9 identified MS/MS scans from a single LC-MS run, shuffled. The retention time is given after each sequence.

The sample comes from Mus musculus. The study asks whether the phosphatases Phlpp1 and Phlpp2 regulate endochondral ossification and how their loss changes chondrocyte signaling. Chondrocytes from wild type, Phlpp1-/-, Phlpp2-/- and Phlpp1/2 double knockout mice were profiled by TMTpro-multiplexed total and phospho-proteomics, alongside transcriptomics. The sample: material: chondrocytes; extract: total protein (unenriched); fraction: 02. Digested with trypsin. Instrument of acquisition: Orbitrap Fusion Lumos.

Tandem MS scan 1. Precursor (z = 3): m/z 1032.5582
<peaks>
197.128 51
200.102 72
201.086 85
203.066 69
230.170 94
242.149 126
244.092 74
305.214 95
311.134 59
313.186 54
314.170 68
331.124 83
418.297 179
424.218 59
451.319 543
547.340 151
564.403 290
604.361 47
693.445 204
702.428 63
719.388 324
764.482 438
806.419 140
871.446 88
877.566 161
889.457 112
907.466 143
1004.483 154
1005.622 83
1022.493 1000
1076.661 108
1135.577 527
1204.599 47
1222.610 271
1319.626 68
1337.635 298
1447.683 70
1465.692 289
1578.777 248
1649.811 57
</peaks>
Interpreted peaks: y1 +K[TMTpro] 451.319, y2 +L 564.403, y3 +E 693.445, y4 +A 764.482, y5 +I 877.566, y6 +Q 1005.622, y7 +A 1076.661, b1 +[TMTpro]-L 418.297, b2 +E 547.340, b3 +G 604.361, b4 +D 719.388, b5 +S 806.419, b6 +T 907.466, b7 +D 1022.493, b8 +L 1135.577, b9 +S 1222.610, b10 +D 1337.635, b11 +Q 1465.692, b12 +I 1578.777, b13 +A 1649.811, b6-18 889.457, b7-18 1004.483, b9-18 1204.599, b10-18 1319.626, b11-18 1447.683, int. QA 200.102, int. AE 201.086, int. DS 203.066, int. QI 242.149, int. DQ 244.092, int. QIA 313.186, int. IAE 314.170, int. SDQ 331.124, tag ion 305.214
Proposed sequence: [TMTpro]-LEGDSTDLSDQIAELQAQIAELK[TMTpro]
Reliability: confident, 99%
Eluted at 129.1 min

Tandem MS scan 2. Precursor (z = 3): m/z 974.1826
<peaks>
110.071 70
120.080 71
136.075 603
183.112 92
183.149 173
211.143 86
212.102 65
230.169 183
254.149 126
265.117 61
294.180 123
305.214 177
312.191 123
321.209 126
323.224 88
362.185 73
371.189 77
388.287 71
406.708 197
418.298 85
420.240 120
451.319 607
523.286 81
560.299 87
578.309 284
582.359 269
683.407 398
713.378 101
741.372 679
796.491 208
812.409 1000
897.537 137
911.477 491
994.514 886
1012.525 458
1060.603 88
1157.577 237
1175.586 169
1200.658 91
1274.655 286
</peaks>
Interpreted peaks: y1 +K[TMTpro] 451.319, y2 +M 582.359, y3 +T 683.407, y4 +L 796.491, y5 +T 897.537, y6 +Y 1060.603, b1 +[TMTpro]-D 420.240, b3 +GT 578.309, b4 +Y 741.372, b5 +A 812.409, b6 +V 911.477, b7 +T 1012.525, b8 +Y 1175.586, b9 +V 1274.655, y8-64 1200.658, b3-18 560.299, b7-18 994.514, b8-18 1157.577, a4 713.378, int. PL-28 183.149, int. PL 211.143, int. TY 265.117, int. PLT-18 294.180, int. PLT 312.191, immonium Y 136.075, tag ion 305.214
Proposed sequence: [TMTpro]-DGTYAVTYVPLTAGM[Oxidation]YTLTMK[TMTpro]
Reliability: confident, 99%
Eluted at 110.8 min

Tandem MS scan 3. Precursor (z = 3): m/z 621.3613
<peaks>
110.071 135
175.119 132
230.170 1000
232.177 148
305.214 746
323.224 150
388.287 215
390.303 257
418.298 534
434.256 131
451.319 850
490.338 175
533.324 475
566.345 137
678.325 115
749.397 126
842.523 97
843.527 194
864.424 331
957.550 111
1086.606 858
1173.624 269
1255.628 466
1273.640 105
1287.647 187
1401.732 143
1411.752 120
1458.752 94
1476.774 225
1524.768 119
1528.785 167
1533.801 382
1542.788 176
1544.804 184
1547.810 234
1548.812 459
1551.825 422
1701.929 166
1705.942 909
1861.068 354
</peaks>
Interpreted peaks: y1 +K[TMTpro] 451.319, y2 +D 566.345, b1 +[TMTpro]-L 418.298, b2 +D 533.324, b4 +SE 749.397, b5 +D 864.424, b7 +K[TMTpro]D 1411.752, a1 390.303, tag ion 305.214
Proposed sequence: [TMTpro]-LDSEDK[TMTpro]DK[TMTpro]
Reliability: confident, 99%
Eluted at 51.6 min

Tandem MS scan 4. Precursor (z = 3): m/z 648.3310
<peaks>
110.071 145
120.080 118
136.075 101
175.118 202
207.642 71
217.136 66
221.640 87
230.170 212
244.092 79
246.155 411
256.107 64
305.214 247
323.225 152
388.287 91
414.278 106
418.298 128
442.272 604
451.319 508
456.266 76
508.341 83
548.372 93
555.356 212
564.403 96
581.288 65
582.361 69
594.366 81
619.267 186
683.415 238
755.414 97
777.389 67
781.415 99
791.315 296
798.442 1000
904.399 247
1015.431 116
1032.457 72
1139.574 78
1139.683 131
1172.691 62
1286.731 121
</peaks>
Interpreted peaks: y1 +R 175.118, y2 +A 246.155, y5 +EED 619.267, y7 +GD 791.315, y8 +L 904.399, y9 +Q 1032.457, b1 +[TMTpro]-H 442.272, b1^2+ 221.640, b2 +L 555.356, b3 +Q 683.415, b4 +D 798.442, b5^2+ +L 456.266, y9-17 1015.431, b4-17 781.415, a1 414.278, int. QD 244.092, immonium H 110.071, tag ion 305.214
Proposed sequence: [TMTpro]-HLQDLQLGDEEDAR
Reliability: confident, 99%
Eluted at 63.7 min

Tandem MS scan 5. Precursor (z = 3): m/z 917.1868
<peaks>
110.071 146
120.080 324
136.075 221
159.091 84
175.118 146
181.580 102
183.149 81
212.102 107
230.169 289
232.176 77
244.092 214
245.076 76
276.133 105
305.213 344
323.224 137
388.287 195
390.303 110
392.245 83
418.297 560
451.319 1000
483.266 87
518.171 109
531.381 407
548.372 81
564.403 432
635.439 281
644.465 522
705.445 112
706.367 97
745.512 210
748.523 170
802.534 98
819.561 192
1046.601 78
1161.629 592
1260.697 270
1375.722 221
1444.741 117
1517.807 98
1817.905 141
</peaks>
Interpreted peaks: y1 +K[TMTpro] 451.319, y2 +I 564.403, y3 +A 635.439, y4 +L 748.523, y5 +A 819.561, b1 +[TMTpro]-I 418.297, b2 +I 531.381, b3 +I 644.465, b4 +T 745.512, b5 +G 802.534, b7 +DE 1046.601, b8 +D 1161.629, b9 +V 1260.697, b10 +D 1375.722, b14 1817.905, a1 390.303, int. DQ 244.092, int. DE 245.076, tag ion 305.213
Proposed sequence: [TMTpro]-IIITGDEDVDQDQALALAIK[TMTpro]
Reliability: confident, 99%
Eluted at 113.7 min

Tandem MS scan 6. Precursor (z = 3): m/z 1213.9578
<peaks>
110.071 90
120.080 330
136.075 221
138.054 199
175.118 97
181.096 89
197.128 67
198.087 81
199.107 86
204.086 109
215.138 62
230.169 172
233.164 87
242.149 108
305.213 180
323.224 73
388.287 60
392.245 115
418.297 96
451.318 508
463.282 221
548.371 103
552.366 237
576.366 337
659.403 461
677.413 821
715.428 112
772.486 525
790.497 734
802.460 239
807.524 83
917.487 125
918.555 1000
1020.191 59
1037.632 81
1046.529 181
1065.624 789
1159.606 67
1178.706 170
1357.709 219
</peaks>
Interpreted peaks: y1 +K[TMTpro] 451.318, y2 +T 552.366, y3 +Y 715.428, y4 +S 802.460, y5 +D 917.487, y6 +E 1046.529, y7 +I 1159.606, y9 +PT 1357.709, b1 +[TMTpro]-S 392.245, b2 +A 463.282, b3 +L 576.366, b4 +T 677.413, b5 +I 790.497, b6 +Q 918.555, b7 +F 1065.624, b8 +I 1178.706, b4-18 659.403, b5-18 772.486, a3 548.371, a7 1037.632, int. PT-18 181.096, int. LT-18 197.128, int. PT 199.107, int. LT 215.138, int. IQ 242.149, immonium F 120.080, immonium Y 136.075, tag ion 305.213
Proposed sequence: [TMTpro]-SALTIQFIQSYFVSDYDPTIEDSYTK[TMTpro]
Reliability: confident, 99%
Eluted at 127.4 min

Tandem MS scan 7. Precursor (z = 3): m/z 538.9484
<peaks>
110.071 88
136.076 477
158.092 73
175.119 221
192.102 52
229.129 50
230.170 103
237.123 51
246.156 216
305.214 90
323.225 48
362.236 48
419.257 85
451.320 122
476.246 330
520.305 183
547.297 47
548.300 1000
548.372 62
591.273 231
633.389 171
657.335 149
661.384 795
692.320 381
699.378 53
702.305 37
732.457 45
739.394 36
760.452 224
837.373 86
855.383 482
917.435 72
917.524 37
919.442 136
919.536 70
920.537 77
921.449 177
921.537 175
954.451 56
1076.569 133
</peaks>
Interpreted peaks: y1 +R 175.119, y2 +A 246.156, y4 +TE 476.246, y5 +D 591.273, y6 +T 692.320, y7 +Y 855.383, y8 +V 954.451, b1 +[TMTpro]-G 362.236, b2 +G 419.257, b3 +E 548.300, b4 +L 661.384, b5 +V 760.452, y1-17 158.092, y2-17 229.129, y7-18 837.373, a3 520.305, a4 633.389, a5 732.457, immonium Y 136.076, tag ion 305.214
Proposed sequence: [TMTpro]-GGELVYTDTEAR
Reliability: confident, 99%
Eluted at 58.5 min

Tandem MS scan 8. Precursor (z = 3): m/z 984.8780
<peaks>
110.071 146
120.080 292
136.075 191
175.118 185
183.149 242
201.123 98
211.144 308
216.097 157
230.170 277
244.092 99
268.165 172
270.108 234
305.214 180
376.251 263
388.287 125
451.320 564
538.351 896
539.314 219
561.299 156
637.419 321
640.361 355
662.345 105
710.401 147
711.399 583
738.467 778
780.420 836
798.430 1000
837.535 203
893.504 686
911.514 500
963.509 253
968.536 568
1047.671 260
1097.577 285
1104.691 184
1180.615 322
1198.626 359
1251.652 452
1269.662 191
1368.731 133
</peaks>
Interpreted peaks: y1 +K[TMTpro] 451.320, y2 +S 538.351, y3 +V 637.419, y4 +T 738.467, y5 +V 837.535, y7 +PL 1047.671, y8 +G 1104.691, b1 +[TMTpro]-A 376.251, b2 +Y 539.314, b3 +T 640.361, b4 +A 711.399, b5 +S 798.430, b6 +L 911.514, b7 +G 968.536, b8 +E 1097.577, b9 +T 1198.626, b10 +A 1269.662, b11 +V 1368.731, b5-18 780.420, b6-18 893.504, b9-18 1180.615, b10-18 1251.652, int. PL-28 183.149, int. SL 201.123, int. PL 211.144, int. GPL 268.165, immonium F 120.080, immonium Y 136.075, tag ion 305.214
Proposed sequence: [TMTpro]-AYTASLGETAVAFDFGPLVTVSK[TMTpro]
Reliability: confident, 99%
Eluted at 123.4 min

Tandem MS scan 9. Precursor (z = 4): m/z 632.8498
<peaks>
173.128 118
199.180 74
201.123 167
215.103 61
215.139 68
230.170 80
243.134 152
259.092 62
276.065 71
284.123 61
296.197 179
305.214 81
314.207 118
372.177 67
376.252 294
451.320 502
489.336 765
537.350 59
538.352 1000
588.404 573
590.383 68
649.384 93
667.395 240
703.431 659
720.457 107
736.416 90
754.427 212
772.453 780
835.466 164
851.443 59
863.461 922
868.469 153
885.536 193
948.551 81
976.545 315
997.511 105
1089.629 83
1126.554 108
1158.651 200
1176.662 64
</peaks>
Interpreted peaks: y1 +K[TMTpro] 451.320, y2 +S 538.352, y3 +E 667.395, y4 +S 754.427, y5 +N 868.469, y6 +E 997.511, y7 +E 1126.554, b1 +[TMTpro]-A 376.252, b2 +I 489.336, b3 +V 588.404, b4 +D 703.431, b5 +C[Carbamidomethyl] 863.461, b6 +I 976.545, b7 +I 1089.629, b8 +S 1176.662, y3-18 649.384, y4-18 736.416, y5-17 851.443, b8-18 1158.651, a5 835.466, a6 948.551, int. IS-28 173.128, int. IS 201.123, int. VD 215.103, int. IE-28 215.139, int. IE 243.134, int. EE 259.092, int. DC[Carbamidomethyl] 276.065, int. IIS-18 296.197, int. IIS 314.207, int. IEE 372.177, tag ion 305.214
Proposed sequence: [TMTpro]-AIVDC[Carbamidomethyl]IISIIEENSESK[TMTpro]
Reliability: confident, 99%
Eluted at 133.3 min